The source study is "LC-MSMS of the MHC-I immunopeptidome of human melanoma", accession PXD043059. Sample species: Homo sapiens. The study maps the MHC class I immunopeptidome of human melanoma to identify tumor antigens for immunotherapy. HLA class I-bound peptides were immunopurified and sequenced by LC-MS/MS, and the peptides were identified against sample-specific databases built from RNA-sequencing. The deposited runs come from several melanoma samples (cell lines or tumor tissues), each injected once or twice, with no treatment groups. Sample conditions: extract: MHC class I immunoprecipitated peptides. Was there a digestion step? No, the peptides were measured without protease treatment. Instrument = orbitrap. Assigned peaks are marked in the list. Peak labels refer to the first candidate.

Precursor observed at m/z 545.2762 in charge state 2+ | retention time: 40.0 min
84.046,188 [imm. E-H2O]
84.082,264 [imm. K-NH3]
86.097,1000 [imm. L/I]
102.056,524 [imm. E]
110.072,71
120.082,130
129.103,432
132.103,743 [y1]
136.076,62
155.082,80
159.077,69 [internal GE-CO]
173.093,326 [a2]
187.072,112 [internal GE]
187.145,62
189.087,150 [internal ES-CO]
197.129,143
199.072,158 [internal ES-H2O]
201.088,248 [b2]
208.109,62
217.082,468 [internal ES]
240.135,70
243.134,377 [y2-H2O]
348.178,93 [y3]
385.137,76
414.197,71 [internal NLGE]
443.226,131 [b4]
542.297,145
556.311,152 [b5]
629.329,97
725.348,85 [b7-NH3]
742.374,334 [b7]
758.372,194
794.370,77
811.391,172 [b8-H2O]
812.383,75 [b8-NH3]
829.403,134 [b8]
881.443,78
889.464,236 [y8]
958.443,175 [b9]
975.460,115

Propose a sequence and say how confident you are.
1) AEKNLGESEI (high)

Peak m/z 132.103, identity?
Assignment for m/z 132.103: y1, i.e. the last residue (I), charge 1+.